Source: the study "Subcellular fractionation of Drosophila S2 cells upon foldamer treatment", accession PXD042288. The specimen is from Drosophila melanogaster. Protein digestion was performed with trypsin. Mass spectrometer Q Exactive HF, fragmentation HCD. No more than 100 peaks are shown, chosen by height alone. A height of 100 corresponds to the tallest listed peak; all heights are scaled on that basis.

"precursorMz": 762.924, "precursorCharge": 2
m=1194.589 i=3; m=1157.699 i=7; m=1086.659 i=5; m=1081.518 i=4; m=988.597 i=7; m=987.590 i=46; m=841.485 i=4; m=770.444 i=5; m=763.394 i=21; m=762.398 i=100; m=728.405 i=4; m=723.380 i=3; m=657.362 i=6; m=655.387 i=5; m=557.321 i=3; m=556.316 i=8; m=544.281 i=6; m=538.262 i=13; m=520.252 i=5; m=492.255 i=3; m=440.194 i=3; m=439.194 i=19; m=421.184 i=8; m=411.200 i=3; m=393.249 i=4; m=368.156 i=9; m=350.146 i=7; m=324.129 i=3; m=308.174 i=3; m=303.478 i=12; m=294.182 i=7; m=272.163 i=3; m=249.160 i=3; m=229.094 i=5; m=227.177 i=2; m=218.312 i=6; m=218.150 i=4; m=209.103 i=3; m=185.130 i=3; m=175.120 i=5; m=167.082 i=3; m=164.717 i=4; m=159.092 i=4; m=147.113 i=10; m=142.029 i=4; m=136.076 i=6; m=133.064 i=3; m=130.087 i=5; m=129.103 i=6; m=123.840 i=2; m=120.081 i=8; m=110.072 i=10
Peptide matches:
#1 ETHAVPGFLELLAK - 90%
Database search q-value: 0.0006; Source protein: Ribonuclease Z, mitochondrial (RNaseZ, Q8MKW7)
Fragment ions: 110.072: imm H, 120.081: imm F, 129.103: y1-H2O, 130.087: y1-NH3, 147.113: y1, 185.130: int. LA, 209.103: int. HA, 218.150: y2, 227.177: int. LL, 308.174: int. HAV, 350.146: b3-H2O, 368.156: b3, 411.200: b8-H2O++, 421.184: b4-H2O, 439.194: b4, 440.194: b4 13C, 520.252: b5-H2O, 538.262: b5, 544.281: int. PGFLE, 657.362: int. PGFLEL, 987.590: y9, 988.597: y9 13C, 1086.659: y10, 1157.699: y11